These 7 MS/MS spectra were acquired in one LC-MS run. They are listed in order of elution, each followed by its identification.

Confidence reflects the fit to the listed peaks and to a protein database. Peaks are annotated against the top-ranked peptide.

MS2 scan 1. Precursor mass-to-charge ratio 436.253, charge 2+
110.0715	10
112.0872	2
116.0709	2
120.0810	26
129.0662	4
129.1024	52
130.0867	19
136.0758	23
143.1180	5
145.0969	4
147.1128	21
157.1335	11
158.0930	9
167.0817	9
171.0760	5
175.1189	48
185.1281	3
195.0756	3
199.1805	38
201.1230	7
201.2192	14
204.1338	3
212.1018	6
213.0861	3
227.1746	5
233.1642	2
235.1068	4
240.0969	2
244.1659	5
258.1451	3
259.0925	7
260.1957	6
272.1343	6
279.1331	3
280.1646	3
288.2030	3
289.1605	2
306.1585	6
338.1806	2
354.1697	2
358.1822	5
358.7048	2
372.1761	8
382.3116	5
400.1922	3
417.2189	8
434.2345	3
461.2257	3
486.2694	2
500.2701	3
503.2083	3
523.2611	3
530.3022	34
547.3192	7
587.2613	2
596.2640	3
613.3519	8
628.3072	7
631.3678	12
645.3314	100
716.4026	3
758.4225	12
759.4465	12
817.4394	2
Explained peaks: 645.3314 y5, 175.1189 y1, 199.1805 a2, 530.3022 y4, 158.0930 y1-NH3, 417.2189 y3, 628.3072 y5-NH3, 272.1343 y2-NH3, 227.1746 b2, 400.1922 y3-NH3, 289.1605 y2, 112.0872 imm(R-NH3)
Proposed peptide: LIDIQNR
Probability correct: 0.99
Modifications: none; Calculated monoisotopic mass: 870.4923 Da; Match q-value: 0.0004; Protein match: GDP-L-fucose synthase (LOC552755, A0A7M7RBD6); Position in protein: 162-168; Protein's organism: Apis mellifera; Measured neutral mass: 870.491 Da

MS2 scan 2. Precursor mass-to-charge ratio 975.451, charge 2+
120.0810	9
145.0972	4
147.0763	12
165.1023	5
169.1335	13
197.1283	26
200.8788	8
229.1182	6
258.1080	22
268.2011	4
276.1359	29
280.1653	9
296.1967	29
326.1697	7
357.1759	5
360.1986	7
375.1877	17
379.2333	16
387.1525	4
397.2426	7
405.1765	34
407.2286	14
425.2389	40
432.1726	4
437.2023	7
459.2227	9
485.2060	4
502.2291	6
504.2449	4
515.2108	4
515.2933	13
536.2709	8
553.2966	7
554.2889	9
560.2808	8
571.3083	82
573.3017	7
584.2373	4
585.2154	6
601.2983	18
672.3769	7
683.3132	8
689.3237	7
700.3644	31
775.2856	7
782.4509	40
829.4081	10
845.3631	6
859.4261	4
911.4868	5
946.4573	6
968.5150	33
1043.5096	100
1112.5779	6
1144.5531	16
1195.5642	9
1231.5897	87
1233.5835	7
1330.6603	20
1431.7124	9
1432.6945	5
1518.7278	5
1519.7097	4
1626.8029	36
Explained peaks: 1043.5096 y11, 1231.5897 y13, 258.1080 EAG internal, 1330.6603 y14, 375.1877 SSTV internal, 1144.5531 y12, 1431.7124 y15, 560.2808 y6, 689.3237 y7, 360.1986 y4, 946.4573 y10, 1518.7278 y16, 432.1726 b5, 859.4261 y9
Proposed peptide: GTADSSTVSTPSGIEAEAGGR
Probability correct: 0.90
Modifications: none; Calculated monoisotopic mass: 1948.8974 Da; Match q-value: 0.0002; Protein match: Microtubule-associated protein futsch (LOC725131, A0A7M7SP15); Position in protein: 841-861; Protein's organism: Apis mellifera; Measured neutral mass: 1948.887 Da

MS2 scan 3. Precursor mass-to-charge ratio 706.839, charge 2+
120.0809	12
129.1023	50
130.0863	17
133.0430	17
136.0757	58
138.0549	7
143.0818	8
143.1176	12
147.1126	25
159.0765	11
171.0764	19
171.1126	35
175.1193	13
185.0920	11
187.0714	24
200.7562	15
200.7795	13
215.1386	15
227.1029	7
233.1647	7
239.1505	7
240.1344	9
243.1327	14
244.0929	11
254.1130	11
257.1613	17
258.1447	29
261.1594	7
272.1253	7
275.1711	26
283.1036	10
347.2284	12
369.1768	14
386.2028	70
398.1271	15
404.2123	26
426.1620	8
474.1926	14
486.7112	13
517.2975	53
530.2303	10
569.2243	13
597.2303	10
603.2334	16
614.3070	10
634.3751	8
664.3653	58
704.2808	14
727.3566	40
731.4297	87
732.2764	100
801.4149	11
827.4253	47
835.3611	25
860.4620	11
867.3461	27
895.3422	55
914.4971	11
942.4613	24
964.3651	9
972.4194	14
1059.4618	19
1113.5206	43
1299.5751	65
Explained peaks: 732.2764 b7-NH3, 386.2028 y3-H2O, 1299.5751 y11, 136.0757 imm(Y), 664.3653 y5, 517.2975 y4, 129.1023 y1-H2O, 827.4253 y6, 1113.5206 y9, 171.1126 b2, 258.1447 y2-NH3, 404.2123 y3, 275.1711 y2, 147.1126 y1, 187.0714 GE internal, 942.4613 y7, 130.0863 y1-NH3, 257.1613 y2-H2O, 215.1386 IE-CO internal, 243.1327 IE internal, 569.2243 b6-NH3, 120.0809 imm(F), 143.1176 a2, 159.0765 GE-CO internal, 244.0929 GEG internal, 426.1620 DYF internal, 261.1594 FI internal, 233.1647 FI-CO internal
Proposed peptide: IGEGNDYFIEQK
Probability correct: 0.99
Modifications: none; Calculated monoisotopic mass: 1411.6620 Da; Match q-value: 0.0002; Protein match: Neuroglian isoform X1 (411829, A0A7M7MKH7); Position in protein: 996-1007; Protein's organism: Apis mellifera; Measured neutral mass: 1411.663 Da

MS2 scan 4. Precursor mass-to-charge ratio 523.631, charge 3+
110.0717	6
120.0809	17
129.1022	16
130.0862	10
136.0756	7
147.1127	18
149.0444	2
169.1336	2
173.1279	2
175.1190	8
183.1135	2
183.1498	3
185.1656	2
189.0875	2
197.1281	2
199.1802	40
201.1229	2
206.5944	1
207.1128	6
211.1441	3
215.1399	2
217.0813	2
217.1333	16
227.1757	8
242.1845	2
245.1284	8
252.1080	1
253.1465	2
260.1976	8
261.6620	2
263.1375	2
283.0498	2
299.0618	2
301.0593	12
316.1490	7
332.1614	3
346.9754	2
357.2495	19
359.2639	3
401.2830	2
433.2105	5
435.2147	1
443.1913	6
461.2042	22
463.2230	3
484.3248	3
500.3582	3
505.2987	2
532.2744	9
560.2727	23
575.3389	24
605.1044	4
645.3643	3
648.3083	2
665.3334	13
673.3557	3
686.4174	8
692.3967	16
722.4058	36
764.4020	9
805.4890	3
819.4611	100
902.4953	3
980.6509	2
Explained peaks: 357.2495 y3, 147.1127 y1, 120.0809 imm(F), 692.3967 y6, 129.1022 y1-H2O, 665.3334 b6, 130.0862 y1-NH3, 764.4020 b7, 260.1976 y2, 110.0717 imm(H), 433.2105 STFP internal, 805.4890 y7, 648.3083 b6-NH3, 242.1845 y2-H2O
Proposed peptide: KGHQVDVISTFPLK
Probability correct: 0.90
Modifications: none; Calculated monoisotopic mass: 1567.8722 Da; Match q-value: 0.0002; Protein match: UDP-glucuronosyltransferase 1-1 isoform X1 (LOC107965199, A0A7M7ITZ0); Position in protein: 46-59; Protein's organism: Apis mellifera; Measured neutral mass: 1567.871 Da

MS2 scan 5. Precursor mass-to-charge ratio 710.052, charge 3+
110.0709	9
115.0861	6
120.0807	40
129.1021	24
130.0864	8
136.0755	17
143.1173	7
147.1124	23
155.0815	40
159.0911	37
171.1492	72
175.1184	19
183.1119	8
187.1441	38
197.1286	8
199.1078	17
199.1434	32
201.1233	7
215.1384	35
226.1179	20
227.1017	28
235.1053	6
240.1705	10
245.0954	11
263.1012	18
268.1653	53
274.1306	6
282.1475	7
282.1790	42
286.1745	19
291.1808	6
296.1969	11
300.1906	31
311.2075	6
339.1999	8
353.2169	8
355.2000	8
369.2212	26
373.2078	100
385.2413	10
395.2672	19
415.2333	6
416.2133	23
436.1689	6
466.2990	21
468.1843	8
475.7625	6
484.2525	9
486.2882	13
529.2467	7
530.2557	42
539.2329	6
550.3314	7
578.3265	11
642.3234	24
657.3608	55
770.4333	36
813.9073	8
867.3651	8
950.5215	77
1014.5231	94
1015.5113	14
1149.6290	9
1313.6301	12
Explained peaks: 373.2078 y3, 1014.5231 y9, 950.5215 y9-CH4SO, 171.1492 a2, 657.3608 y6, 268.1653 PGI internal, 282.1790 b3-H2O, 530.2557 PGIFD internal, 120.0807 imm(F), 155.0815 PG internal, 187.1441 TI-CO internal, 770.4333 y7, 215.1384 TI internal, 199.1434 b2, 300.1906 b3, 227.1017 PE internal, 642.3234 PM[Oxidation]LGNL internal, 129.1021 y1-H2O, 147.1124 y1, 466.2990 b5-H2O, 226.1179 APG internal, 286.1745 TIA internal, 395.2672 b4-H2O, 263.1012 FD internal, 199.1078 TP internal, 486.2882 y4, 245.0954 PM[Oxidation] internal, 385.2413 VTIA internal, 339.1999 IAPG internal, 355.2000 y3-H2O, 813.9073 y15-H2O^2, 183.1119 VT-H2O internal, 197.1286 TI-H2O internal, 130.0864 y1-NH3, 201.1233 VT internal, 235.1053 FD-CO internal, 415.2333 PGIF internal
Proposed peptide: VVTIAPGIFDTPM[Oxidation]LGNLPEK
Probability correct: 0.90
Modifications: oxidation on M13; Calculated monoisotopic mass: 2127.1286 Da; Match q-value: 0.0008; Protein match: 3-hydroxyacyl-CoA dehydrogenase type-2 (725274, A0A7M7G1R7); Position in protein: 186-205; Protein's organism: Apis mellifera; Measured neutral mass: 2127.134 Da

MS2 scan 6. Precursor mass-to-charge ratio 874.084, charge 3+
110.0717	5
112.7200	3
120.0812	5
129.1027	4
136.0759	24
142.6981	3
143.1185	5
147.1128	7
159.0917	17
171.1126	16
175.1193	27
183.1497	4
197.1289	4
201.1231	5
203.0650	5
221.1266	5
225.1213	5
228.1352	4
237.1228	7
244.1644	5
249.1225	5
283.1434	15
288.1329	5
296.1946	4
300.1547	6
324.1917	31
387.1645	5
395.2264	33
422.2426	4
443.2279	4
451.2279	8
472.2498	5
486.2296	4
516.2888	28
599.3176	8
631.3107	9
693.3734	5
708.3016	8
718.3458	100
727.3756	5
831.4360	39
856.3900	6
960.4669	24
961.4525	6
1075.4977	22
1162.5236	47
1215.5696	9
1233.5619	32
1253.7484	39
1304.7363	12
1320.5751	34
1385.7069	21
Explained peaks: 718.3458 y6, 1162.5236 y10, 831.4360 y7, 1233.5619 y11, 516.2888 y4, 175.1193 y1, 960.4669 y8, 1075.4977 y9, 159.0917 imm(W), 171.1126 b2, 631.3107 y5, 1215.5696 y11-H2O, 599.3176 b5, 300.1547 b3, 387.1645 AEW internal, 727.3756 b6, 201.1231 LS internal, 203.0650 SD internal, 143.1185 a2, 486.2296 b4, 228.1352 LN internal
Proposed peptide: VAEWLQTLNNMSASDELSDNQVR
Probability correct: 0.99
Modifications: none; Calculated monoisotopic mass: 2619.2235 Da; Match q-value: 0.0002; Protein match: Vacuolar protein sorting-associated protein 28 homolog (408783, A0A7M7L0G2); Position in protein: 750-772; Protein's organism: Apis mellifera; Measured neutral mass: 2619.230 Da

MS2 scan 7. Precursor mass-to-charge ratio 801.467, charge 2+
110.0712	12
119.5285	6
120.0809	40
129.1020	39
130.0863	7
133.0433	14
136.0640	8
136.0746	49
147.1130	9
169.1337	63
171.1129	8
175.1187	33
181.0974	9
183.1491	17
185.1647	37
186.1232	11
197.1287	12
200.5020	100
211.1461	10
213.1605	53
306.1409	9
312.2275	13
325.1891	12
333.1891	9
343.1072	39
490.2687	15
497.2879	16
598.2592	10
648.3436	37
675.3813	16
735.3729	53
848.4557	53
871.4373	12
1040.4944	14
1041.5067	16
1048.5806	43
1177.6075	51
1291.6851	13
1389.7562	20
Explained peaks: 735.3729 y6, 213.1605 b2, 848.4557 y7, 1177.6075 y10, 1048.5806 y9, 120.0809 imm(F), 648.3436 y5, 185.1647 a2, 175.1187 y1, 1389.7562 y12, 312.2275 b3
Proposed peptide: IVVLESLLSPTQFR
Probability correct: 0.99
Modifications: none; Calculated monoisotopic mass: 1600.9188 Da; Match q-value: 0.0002; Protein match: Actin-related protein 10 isoform X1 (413144, A0A7M7R6N5); Position in protein: 89-102; Protein's organism: Apis mellifera; Measured neutral mass: 1600.919 Da

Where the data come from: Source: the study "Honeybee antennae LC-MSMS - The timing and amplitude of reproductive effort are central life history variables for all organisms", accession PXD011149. Sampled organism(s): Apis mellifera. The study asks why honey bees selected for royal jelly production raise far more queens, focusing on sensory differences in nurse bees. Antennal proteomes of nurse bees from unselected Italian bees and royal jelly bees (3 colonies each) were compared by label-free quantification. Protein digestion was performed with trypsin. Instrument | Q Exactive.